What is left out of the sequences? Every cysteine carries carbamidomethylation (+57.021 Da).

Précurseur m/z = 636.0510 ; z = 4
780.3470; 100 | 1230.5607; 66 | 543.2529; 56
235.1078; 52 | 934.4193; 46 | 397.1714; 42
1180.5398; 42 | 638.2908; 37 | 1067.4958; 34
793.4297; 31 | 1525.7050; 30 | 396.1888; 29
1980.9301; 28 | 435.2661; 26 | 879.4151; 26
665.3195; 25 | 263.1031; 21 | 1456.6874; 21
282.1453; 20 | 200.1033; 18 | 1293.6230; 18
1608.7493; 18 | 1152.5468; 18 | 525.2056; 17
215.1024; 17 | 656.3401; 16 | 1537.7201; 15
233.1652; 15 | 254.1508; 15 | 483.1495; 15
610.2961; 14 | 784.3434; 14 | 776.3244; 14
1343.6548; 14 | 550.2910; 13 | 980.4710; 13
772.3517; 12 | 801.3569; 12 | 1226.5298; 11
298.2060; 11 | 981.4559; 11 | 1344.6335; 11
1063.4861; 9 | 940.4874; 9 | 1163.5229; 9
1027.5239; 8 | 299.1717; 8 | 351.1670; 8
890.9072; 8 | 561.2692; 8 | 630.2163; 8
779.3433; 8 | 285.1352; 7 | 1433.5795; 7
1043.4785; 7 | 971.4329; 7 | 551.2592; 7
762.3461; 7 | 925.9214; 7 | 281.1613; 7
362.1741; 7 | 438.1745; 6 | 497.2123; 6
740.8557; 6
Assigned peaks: 200.10 [b2] | 215.10 [internal VD] | 235.11 [internal DF-28] | 263.10 [internal DF] | 281.16 [b3-18] | 282.15 [b3-17] | 285.14 [internal HF] | 298.21 [y2] | 299.17 [b3] | 362.17 [internal VDF] | 396.19 [b4-18] | 397.17 [b4-17] | 435.27 [y3] | 438.17 [internal NEGH] | 483.15 [internal DDDH] | 543.25 [b5-18] | 550.29 [y4] | 561.27 [b5] | 656.34 [b6-18] | 665.32 [y5] | 740.86 [y12^2] | 780.35 [y6] | 879.42 [y7] | 890.91 [y15^2] | 934.42 [y16^2] | 980.47 [y8] | 1043.48 [b10-18] | 1067.50 [y9] | 1180.54 [b11-18] | 1230.56 [y10] | 1293.62 [b12-18] | 1343.65 [y11] | 1456.69 [b13-18] | 1537.72 [y13] | 1980.93 [y17]
Possible sequences:
  QAVDFLSNEGHIYSTVDDDHFK[Label:2H(4)], 99%
Modifications: a SILAC label on K22
Elemental formula: C112H157[2H]4N29O39
Mass error: -0.3 ppm
Share of listed intensity explained: 69%
Bond coverage: 17 of 21
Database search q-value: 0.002
Organism: Homo sapiens
Measured neutral mass: 2540.175 Da

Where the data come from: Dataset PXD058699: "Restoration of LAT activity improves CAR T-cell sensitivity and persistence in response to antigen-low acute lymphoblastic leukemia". The sample derives from Homo sapiens. The proteins had been digested by trypsin. Analysis was carried out on Q Exactive HF-X. The peak lists were processed by MaxQuant, which moves fragments of known charge to their 1+ m/z.